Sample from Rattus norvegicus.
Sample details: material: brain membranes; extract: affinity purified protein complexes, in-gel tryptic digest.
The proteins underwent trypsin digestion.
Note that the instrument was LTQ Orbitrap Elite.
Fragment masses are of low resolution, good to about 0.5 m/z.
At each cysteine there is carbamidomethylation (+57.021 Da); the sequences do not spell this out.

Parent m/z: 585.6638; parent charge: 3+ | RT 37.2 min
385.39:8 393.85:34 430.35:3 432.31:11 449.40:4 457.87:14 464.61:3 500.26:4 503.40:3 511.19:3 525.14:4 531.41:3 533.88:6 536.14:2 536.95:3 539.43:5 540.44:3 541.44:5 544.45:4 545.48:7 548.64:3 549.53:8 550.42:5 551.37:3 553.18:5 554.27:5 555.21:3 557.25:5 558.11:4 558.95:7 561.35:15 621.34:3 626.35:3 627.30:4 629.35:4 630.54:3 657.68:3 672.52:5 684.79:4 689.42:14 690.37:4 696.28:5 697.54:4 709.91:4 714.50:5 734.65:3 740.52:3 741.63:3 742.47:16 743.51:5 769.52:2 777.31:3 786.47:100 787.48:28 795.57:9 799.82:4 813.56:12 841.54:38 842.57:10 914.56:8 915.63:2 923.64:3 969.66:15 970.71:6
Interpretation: RTEIT(+27.99)IVKPQESGLR (confidence 0.65); (+27.99)-RTEITIVKPQESGLR (confidence 0.20); RT(+27.99)EITIVKPQESGLR (confidence 0.05)
Peak annotations (best match): 786.47 [y7]; 841.54 [b7]; 393.85 [y7²⁺]; 787.48 [y7 isotope]; 742.47 [b6]; 969.66 [b8]; 561.35 [y5]; 457.87 [y8²⁺]; 689.42 [y6]; 813.56 [a7]; 432.31 [y4]; 842.57 [b7 isotope]; 914.56 [y8]; 970.71 [b8 isotope]; 743.51 [b6 isotope]; 629.35 [b5]; 690.37 [y6 isotope]; 915.63 [y8 isotope]